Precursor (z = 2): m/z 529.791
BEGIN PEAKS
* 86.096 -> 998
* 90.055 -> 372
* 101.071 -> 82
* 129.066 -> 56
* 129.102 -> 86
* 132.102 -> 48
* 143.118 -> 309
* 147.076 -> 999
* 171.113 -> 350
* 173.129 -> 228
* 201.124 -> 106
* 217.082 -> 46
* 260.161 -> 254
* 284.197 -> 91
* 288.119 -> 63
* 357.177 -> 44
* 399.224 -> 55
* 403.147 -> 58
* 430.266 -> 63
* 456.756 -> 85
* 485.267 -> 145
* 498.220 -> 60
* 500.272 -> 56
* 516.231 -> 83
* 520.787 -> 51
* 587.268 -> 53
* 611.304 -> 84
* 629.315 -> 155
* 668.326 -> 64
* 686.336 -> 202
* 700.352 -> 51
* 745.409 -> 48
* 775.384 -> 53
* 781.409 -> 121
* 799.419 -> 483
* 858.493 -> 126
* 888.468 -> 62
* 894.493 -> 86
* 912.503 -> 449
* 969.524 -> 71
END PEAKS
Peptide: AVIDTEGLLGA
Chance of being right: 99%
Other possibilities: none in contention
Modified residues: none; Elemental formula: C46H79N11O17; Observed mass: 1057.567 Da
Assignments:
86.096,Imm-L/I
90.055,y1
129.066,y2-H2O
143.118,a2
147.076,y2
171.113,b2
217.082,internal DT
260.161,y3
284.197,b3
288.119,internal TEG
399.224,b4
403.147,internal DTEG
430.266,y5
500.272,b5
520.787,precursor-H2O²⁺
611.304,b6-H2O
629.315,b6
668.326,b7-H2O
686.336,b7
775.384,y8
781.409,b8-H2O
799.419,b8
888.468,y9
894.493,b9-H2O
912.503,b9
969.524,b10

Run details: Sample organism: Homo sapiens. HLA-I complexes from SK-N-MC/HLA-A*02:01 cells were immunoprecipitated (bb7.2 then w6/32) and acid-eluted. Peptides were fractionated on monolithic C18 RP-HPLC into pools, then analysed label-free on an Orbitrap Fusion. The sample: run type: fraction series; strain: SK-N-MC expressing HLA-A*02:01; material: cells; health: Ewing sarcoma; treatment: interferon gamma; dose: 100 IU/mL; time: 24 h; extract: HLA class I peptides (bb7.2 immunoprecipitation); fraction: 3. Was there a digestion step? No, the peptides were measured without protease treatment. MS/MS on Orbitrap Fusion, fragmentation by HCD.